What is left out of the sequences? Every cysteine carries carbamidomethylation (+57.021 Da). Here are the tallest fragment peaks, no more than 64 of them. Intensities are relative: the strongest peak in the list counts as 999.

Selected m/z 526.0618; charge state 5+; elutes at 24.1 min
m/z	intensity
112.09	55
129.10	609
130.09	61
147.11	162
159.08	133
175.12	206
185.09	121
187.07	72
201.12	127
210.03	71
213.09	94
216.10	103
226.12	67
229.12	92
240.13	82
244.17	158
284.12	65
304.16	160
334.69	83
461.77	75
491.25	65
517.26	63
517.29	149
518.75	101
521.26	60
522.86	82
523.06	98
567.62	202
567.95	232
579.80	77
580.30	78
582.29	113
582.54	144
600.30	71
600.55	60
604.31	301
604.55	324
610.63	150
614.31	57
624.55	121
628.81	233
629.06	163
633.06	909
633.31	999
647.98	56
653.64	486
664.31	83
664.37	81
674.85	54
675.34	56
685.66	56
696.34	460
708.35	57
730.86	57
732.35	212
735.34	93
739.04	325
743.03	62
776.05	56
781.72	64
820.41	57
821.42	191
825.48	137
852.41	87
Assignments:
m/z 175.12: y1
m/z 304.16: y2
m/z 579.80: y9^2
m/z 708.35: y11^2
m/z 567.62: y13^3
m/z 610.63: y14^3
m/z 653.64: y15^3
m/z 696.34: y16^3
m/z 739.04: y17^3
m/z 781.72: y18^3
m/z 213.09: b2
m/z 284.12: b3
m/z 334.69: b6^2
m/z 185.09: a2
m/z 112.09: R-NH3 immonium
m/z 567.95: y13^3 isotope
m/z 580.30: y9^2 isotope
First choice: PDAQKKEEERQEALRQQEEER
Confidence: 99%
Mass error: -0.6 ppm | Cleavages seen: 11 of 20 | Protein match: Complexin-2 (CPLX2, Q6PUV4) | Protein positions: 28-48 | Protein's organism: Homo sapiens | Measured neutral mass: 2625.273 Da

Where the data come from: Species sampled: Homo sapiens. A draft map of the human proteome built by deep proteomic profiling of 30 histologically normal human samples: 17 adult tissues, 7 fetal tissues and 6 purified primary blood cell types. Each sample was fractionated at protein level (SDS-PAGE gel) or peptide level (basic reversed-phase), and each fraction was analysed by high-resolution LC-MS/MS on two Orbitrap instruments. The sample: clinical group: histologically normal; time: adult; material: frontal cortex; extract: basic reversed-phase peptide fractionation; method: basic reversed-phase fractionation, LTQ Orbitrap Elite; fraction: 05. Ion dissociation was performed by HCD.